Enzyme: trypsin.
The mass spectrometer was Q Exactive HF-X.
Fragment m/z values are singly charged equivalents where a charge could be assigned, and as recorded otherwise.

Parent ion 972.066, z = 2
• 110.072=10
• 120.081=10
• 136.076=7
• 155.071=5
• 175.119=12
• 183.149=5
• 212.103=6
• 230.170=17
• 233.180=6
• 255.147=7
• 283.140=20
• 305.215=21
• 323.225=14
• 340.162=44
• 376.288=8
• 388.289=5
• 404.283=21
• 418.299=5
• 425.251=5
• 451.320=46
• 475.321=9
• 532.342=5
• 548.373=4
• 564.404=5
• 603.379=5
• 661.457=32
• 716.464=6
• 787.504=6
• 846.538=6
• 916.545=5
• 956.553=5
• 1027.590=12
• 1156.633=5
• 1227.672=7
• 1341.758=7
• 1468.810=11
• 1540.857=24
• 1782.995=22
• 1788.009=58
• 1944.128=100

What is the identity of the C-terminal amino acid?
Arginine (R).

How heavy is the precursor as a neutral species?
That works out to 1942.117 Da: (m/z − 1.00728) × 2.

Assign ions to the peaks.
175.119 y1, 305.215 intact tag, 376.288 a1, 404.283 b1, 475.321 b2, 532.342 b3, 603.379 b4, 716.464 b5, 787.504 b6, 916.545 b7, 956.553 y9, 1027.590 y10, 1156.633 y11, 1227.672 y12, 1468.810 y15

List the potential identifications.
[TMTpro]-VAGALAEAGVGLNEIVR
Probability: 99%

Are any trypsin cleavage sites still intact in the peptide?
It has none.

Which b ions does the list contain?
b1, b2, b3, b4, b5, b6 and b7.

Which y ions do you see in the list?
y1, y9, y10, y11, y12 and y15.